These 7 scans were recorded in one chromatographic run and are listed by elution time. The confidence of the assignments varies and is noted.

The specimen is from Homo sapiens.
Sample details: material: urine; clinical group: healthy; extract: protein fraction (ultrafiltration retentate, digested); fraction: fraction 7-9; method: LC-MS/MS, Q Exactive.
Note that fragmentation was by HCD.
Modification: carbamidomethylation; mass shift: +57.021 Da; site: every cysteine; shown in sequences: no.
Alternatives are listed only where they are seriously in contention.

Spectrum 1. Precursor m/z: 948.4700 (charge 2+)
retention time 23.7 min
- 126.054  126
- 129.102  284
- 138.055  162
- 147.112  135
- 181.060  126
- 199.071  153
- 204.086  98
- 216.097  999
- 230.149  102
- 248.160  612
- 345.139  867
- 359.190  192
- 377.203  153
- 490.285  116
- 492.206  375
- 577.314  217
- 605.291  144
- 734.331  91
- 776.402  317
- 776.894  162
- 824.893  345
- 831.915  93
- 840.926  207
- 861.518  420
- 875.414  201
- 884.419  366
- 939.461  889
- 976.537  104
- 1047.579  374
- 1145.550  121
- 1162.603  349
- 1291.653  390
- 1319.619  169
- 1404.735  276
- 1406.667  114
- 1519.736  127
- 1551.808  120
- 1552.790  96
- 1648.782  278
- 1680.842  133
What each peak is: {"147.11": "y1+", "248.16": "y2+", "377.20": "y3+", "490.29": "y4+", "577.31": "y5+", "861.52": "y7+", "976.54": "y8+", "1047.58": "y9+", "1162.60": "y10+", "1291.65": "y11+", "1404.74": "y12+", "1551.81": "y13+", "776.40": "y13++", "1680.84": "y14+", "840.93": "y14++", "216.10": "b2+", "345.14": "b3+", "492.21": "b4+", "605.29": "b5+", "734.33": "b6+", "1319.62": "b11+", "1519.74": "b13+", "1648.78": "b14+", "824.89": "b14++", "875.41": "b15++", "129.10": "y1-H2O+", "230.15": "y2-H2O+", "359.19": "y3-H2O+", "831.92": "y14-H2O++", "199.07": "b2-NH3+", "939.46": "precursor-H2O++"}
Possible sequences:
* SQEFLEDADRKSLETK (99%)
Explained intensity: 87%
Measured neutral mass: 1894.925 Da

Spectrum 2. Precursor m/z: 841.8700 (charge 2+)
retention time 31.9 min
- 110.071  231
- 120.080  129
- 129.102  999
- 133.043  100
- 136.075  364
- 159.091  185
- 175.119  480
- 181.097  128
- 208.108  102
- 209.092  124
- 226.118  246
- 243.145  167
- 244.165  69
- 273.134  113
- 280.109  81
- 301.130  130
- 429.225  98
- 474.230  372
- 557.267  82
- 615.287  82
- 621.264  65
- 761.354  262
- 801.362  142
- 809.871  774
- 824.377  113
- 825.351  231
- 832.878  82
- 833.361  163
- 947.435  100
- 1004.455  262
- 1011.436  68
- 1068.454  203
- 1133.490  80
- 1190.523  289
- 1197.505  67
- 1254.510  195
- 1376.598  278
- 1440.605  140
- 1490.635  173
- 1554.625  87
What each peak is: {"175.12": "y1+", "474.23": "y4+", "621.26": "y5+", "825.35": "y7+", "1011.44": "y8+", "1068.45": "y9+", "1197.51": "y10+", "1254.51": "y11+", "1440.61": "y12+", "1554.63": "y13+", "243.15": "b2+", "429.23": "b3+", "615.29": "b5+", "557.27": "y5-CH4SO+", "761.35": "y7-CH4SO+", "947.44": "y8-CH4SO+", "1004.46": "y9-CH4SO+", "1190.52": "y11-CH4SO+", "1376.60": "y12-CH4SO+", "226.12": "b2-NH3+", "1490.64": "b13-H2O+", "809.87": "precursor-CH4SO++", "832.88": "precursor-H2O++", "833.36": "precursor-NH3++", "273.13": "int(NW-CO)", "301.13": "int(NW)", "120.08": "imm F", "159.09": "imm W"}
Possible sequences:
* KNWGEGWGFM[Oxidation]PSDR (99%)
Explained intensity: 69%
Measured neutral mass: 1681.725 Da

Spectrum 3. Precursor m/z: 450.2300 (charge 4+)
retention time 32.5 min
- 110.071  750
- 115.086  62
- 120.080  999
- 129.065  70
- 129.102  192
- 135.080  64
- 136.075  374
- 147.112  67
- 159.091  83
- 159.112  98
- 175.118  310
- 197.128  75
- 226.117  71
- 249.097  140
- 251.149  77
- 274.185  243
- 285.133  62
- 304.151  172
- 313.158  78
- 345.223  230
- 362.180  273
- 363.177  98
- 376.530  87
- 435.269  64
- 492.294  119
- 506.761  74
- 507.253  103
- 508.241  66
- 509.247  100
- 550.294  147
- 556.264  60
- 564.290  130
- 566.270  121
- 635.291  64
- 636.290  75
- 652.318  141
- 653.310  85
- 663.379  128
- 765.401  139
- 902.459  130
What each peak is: {"175.12": "y1+", "274.19": "y2+", "345.22": "y3+", "492.29": "y4+", "652.32": "y5+", "765.40": "y6+", "902.46": "y7+", "564.29": "y9++", "376.53": "y9+++", "635.29": "y5-NH3+", "507.25": "y8-NH3++", "362.18": "b3-H2O+", "509.25": "b4-H2O+", "566.27": "b5-H2O+", "653.31": "b6-H2O+", "508.24": "b9-H2O++", "226.12": "int(PQ)", "251.15": "int(IH)", "285.13": "int(HF)", "363.18": "int(PQH)", "636.29": "int(PQHLC)", "110.07": "imm H", "120.08": "imm F"}
Possible sequences:
* EIHFGSPQHLCFAVR (90%)
Explained intensity: 70%
Measured neutral mass: 1796.891 Da

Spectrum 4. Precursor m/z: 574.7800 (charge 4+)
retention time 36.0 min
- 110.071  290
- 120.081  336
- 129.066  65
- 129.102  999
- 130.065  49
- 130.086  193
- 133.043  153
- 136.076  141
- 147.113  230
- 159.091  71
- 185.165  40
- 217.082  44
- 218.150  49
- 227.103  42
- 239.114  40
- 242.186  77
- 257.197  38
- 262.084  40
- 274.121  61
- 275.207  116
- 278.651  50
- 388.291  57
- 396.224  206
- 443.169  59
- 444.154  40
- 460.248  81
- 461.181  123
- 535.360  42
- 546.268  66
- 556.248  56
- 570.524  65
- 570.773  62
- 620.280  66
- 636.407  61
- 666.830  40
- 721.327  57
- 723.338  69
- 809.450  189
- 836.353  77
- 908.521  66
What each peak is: {"147.11": "y1+", "218.15": "y2+", "460.25": "y5+", "620.28": "y6+", "721.33": "y7+", "836.35": "y8+", "723.34": "y18+++", "666.83": "b10++", "129.10": "y1-H2O+", "130.09": "y1-NH3+", "227.10": "b2-NH3+", "570.52": "precursor-NH3++++", "120.08": "imm F", "133.04": "imm C(cam)", "159.09": "imm W", "570.77": "precursor-NH3++++ iso1"}
Possible sequences:
* KDEDLFREWLKDTCGANAK (90%)
Explained intensity: 56%
Measured neutral mass: 2295.091 Da

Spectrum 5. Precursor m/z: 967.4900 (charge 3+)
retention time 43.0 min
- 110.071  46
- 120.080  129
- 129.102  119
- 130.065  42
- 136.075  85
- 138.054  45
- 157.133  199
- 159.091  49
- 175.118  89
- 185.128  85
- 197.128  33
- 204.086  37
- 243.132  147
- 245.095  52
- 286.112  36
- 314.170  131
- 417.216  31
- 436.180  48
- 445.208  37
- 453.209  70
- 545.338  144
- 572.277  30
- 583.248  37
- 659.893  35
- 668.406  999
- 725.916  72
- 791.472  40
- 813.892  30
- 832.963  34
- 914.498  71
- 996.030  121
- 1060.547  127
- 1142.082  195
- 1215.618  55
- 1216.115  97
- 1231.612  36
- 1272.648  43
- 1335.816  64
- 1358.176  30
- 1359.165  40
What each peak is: {"175.12": "y1+", "545.34": "y4+", "1335.82": "y11+", "668.41": "y11++", "725.92": "y12++", "832.96": "y14++", "914.50": "y15++", "996.03": "y16++", "1060.55": "y17++", "1142.08": "y18++", "1215.62": "y19++", "1272.65": "y20++", "1358.18": "y22++", "185.13": "b2+", "659.89": "y11-NH3++", "453.21": "b5-NH3+", "157.13": "a2+", "243.13": "int(LE)", "286.11": "int(GNN)", "120.08": "imm F", "136.08": "imm Y", "1216.12": "y19++ iso1"}
Possible sequences:
* ALGNNFYEYYVDDPPRIVLDKLER with an M+1 precursor (80%)
* ALGN[Deamidated]NFYEYYVDDPPRIVLDKLER (5%)
Measured neutral mass: 2899.448 Da (M+1 peak)

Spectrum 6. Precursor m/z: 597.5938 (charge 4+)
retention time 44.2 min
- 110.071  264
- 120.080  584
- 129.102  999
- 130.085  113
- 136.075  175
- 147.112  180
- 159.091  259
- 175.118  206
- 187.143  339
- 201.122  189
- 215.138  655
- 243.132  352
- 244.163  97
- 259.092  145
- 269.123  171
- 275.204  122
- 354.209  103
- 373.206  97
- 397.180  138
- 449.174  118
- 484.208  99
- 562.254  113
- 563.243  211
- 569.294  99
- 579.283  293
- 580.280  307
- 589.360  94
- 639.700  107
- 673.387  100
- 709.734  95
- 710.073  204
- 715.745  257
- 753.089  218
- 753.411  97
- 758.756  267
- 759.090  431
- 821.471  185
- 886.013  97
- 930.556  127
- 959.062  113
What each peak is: {"147.11": "y1+", "275.20": "y2+", "589.36": "y5+", "930.56": "y8+", "821.47": "y14++", "959.06": "y16++", "639.70": "y16+++", "715.75": "y18+++", "758.76": "y19+++", "243.13": "b2+", "129.10": "y1-H2O+", "130.09": "y1-NH3+", "215.14": "a2+", "120.08": "imm F", "759.09": "y19+++ iso1"}
Possible sequences:
* IEEVFKEVQNLKEIVNSLKK (90%)
Explained intensity: 52%
Measured neutral mass: 2386.346 Da

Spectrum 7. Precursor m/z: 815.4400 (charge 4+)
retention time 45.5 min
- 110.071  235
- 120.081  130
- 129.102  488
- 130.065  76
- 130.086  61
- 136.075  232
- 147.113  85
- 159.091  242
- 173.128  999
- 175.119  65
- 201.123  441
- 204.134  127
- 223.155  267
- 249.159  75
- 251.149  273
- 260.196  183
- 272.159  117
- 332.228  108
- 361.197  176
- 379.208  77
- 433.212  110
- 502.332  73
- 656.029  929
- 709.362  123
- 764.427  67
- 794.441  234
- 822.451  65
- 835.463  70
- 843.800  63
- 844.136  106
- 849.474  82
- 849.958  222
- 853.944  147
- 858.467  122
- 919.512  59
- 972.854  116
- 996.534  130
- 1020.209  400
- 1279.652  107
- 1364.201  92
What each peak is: {"147.11": "y1+", "204.13": "y2+", "332.23": "y3+", "502.33": "y5+", "764.43": "y7+", "835.46": "y8+", "843.80": "y22+++", "919.51": "y24+++", "972.85": "y25+++", "996.53": "y26+++", "1020.21": "y27+++", "201.12": "b2+", "272.16": "b3+", "129.10": "y1-H2O+", "130.09": "y1-NH3+", "173.13": "a2+", "120.08": "imm F", "159.09": "imm W", "844.14": "y22+++ iso1"}
Possible sequences:
* TVAACNLPIVRGPCRAFIQLWAFDAVKGK (90%)
Explained intensity: 50%
Measured neutral mass: 3257.731 Da